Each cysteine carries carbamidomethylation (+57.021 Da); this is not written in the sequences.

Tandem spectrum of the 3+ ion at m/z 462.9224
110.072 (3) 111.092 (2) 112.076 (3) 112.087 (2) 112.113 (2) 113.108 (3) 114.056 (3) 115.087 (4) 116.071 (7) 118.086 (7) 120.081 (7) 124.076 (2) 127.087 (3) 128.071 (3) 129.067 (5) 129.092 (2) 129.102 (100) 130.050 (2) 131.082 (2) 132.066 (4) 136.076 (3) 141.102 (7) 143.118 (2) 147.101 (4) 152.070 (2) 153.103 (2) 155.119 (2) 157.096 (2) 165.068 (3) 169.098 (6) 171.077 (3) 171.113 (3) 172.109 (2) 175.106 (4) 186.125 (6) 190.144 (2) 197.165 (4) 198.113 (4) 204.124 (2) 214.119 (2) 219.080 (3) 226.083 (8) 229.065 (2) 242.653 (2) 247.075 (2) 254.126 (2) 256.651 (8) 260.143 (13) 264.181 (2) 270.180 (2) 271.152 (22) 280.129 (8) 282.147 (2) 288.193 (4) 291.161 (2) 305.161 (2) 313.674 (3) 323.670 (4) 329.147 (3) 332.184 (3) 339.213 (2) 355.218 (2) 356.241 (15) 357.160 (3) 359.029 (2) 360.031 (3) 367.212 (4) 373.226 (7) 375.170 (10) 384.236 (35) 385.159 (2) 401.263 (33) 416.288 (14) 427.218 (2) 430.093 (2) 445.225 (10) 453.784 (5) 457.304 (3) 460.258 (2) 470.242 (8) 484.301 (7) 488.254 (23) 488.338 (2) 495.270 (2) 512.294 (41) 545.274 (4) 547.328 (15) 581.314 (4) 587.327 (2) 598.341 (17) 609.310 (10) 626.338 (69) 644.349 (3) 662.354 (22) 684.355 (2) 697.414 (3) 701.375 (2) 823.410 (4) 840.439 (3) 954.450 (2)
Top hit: RNLQNVDMKIGV [0.99]
Modifications: none
Calculated monoisotopic mass: 1385.7449 Da
Precursor error: +0.3 ppm
Intensity explained: 54%
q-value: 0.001
Protein's organism: Homo sapiens
Neutral mass: 1385.745 Da
Assigned peaks:
626.338,b5
512.294,b4
384.236,b3
488.254,int DMKI
271.152,b2
662.354,y6
598.341,a5
547.328,y5
356.241,a3
416.288,y4
260.143,int MK
375.170,int DMK
609.310,b5-17
256.651,b4^2
118.086,y1
484.301,a4
373.226,int MKI
186.125,int NV-28
175.106,y2
288.193,y3
823.410,b7-17
367.212,b3-17
313.674,b5^2
171.113,int IG
840.439,b7
219.080,int DM-28
329.147,int NVD
644.349,y6-18
495.270,b4-17
305.161,b5-17^2
270.180,y3-18
247.075,int DM
112.087,imm R-17
954.450,b8-17
214.119,int NV
143.118,int IG-28
254.126,b2-17
157.096,y2-18

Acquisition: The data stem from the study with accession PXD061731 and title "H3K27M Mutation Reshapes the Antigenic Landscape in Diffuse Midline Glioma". Source species: Homo sapiens. Sample details: strain: BT245; material: cells; genotype: H3K27M knockout (mutant H3F3A allele disrupted); health: diffuse midline glioma, H3K27-altered; treatment: untreated; medium: tumour stem medium; extract: HLA class I immunoprecipitation (W6/32). The peptides were not produced by a protease digestion step. These are HCD spectra acquired on Orbitrap Exploris 480.